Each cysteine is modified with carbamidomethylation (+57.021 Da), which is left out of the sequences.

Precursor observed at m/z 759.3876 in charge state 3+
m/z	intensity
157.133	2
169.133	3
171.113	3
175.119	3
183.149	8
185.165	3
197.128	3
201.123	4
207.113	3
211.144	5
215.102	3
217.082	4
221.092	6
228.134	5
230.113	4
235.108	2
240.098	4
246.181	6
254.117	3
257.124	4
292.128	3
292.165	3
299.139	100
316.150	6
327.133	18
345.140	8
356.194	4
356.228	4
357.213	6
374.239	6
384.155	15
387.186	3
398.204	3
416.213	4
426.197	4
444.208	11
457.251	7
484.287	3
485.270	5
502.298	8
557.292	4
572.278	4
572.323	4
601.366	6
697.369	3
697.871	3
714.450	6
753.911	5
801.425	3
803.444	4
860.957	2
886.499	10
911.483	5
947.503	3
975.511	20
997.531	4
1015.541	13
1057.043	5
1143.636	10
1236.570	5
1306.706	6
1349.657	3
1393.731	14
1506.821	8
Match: YYGATDVLSYKEGDIVQQVK, secure, 99%
Modifications: none | Chemical formula: C103H158N24O34 | Mass error: +1.6 ppm | Share of listed intensity explained: 79% | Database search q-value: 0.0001 | Observed mass: 2275.141 Da
Annotated peaks:
157.133	2	?
169.133	3	?
171.113	3	?
175.119	3	?
183.149	8	?
185.165	3	?
197.128	3	?
201.123	4	internal-LS
207.113	3	?
211.144	5	?
215.102	3	internal-DV
217.082	4	internal-TD
221.092	6	internal-YG
228.134	5	internal-VQ
230.113	4	internal-GAT
235.108	2	?
240.098	4	?
246.181	6	y2
254.117	3	?
257.124	4	internal-QQ
292.128	3	internal-YGA
292.165	3	internal-YK
299.139	100	a2
316.150	6	internal-TDV
327.133	18	b2
345.140	8	internal-GATD
356.194	4	internal-VQQ
356.228	4	y3-H2O
357.213	6	y3-NH3
374.239	6	y3
384.155	15	b3
387.186	3	internal-ATDV
398.204	3	?
416.213	4	?
426.197	4	?
444.208	11	?
457.251	7	?
484.287	3	y4-H2O
485.270	5	y4-NH3
502.298	8	y4
557.292	4	?
572.278	4	?
572.323	4	y10(2+)
601.366	6	y5
697.369	3	y12(2+)
697.871	3	y12(2+) M+1
714.450	6	y6
753.911	5	y13(2+)
801.425	3	?
803.444	4	y14(2+)
860.957	2	y15(2+)
886.499	10	y8
911.483	5	y16(2+)
947.503	3	?
975.511	20	y18(2+)
997.531	4	y9-H2O
1015.541	13	y9
1057.043	5	y19(2+)
1143.636	10	y10
1236.570	5	?
1306.706	6	y11
1349.657	3	?
1393.731	14	y12
1506.821	8	y13

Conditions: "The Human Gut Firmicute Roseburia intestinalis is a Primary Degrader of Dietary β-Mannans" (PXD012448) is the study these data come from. organism=Roseburia intestinalis L1-82. Experimental condition: strain: L1-82; genome: PRJNA30005; medium: YCFA with 0.5% glucose; time: mid-exponential phase. Proteins were subjected to digestion with trypsin. Fragmentation: HCD; instrument: Q Exactive.